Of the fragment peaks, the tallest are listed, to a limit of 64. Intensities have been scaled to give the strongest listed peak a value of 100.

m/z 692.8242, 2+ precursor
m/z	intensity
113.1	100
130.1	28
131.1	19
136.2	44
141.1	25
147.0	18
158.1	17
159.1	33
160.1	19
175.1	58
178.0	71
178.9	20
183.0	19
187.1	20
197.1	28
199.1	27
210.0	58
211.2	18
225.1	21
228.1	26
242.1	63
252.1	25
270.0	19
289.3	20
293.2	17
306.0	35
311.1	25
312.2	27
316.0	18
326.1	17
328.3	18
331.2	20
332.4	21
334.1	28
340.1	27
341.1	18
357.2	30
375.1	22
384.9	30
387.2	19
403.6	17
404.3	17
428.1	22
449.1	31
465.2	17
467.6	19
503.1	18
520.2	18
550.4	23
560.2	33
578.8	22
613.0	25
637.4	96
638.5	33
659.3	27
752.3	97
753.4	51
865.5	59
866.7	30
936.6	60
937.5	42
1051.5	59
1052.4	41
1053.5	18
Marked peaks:
175.1 → y1+
387.2 → y3+
550.4 → y4+
637.4 → y5+
752.3 → y6+
865.5 → y7+
936.6 → y8+
1051.5 → y9+
334.1 → b2+
449.1 → b3+
520.2 → b4+
158.1 → y1-NH3+
316.0 → b2-H2O+
306.0 → a2+
136.2 → immonium Y
638.5 → y5+ isotope
753.4 → y6+ isotope
866.7 → y7+ isotope
937.5 → y8+ isotope
1052.4 → y9+ isotope
Candidates:
#1 M(+15.99)E(+57.02)DALDSYVIR, 0.50
#2 (+57.02)-M(+15.99)EDALDSYVIR, 0.25
Same sequence; the site is what is uncertain.
Precursor neutral mass: 1383.634 Da

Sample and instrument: Sampled organism(s): Rattus norvegicus. The sample: strain: Sprague-Dawley; material: brain lysate pull-down; extract: streptavidin pull-down, in-gel tryptic digest. Proteins were cut into peptides with trypsin. Acquisition: HCD on Orbitrap Fusion Lumos. MS2 resolution: low (0.5 m/z tolerance).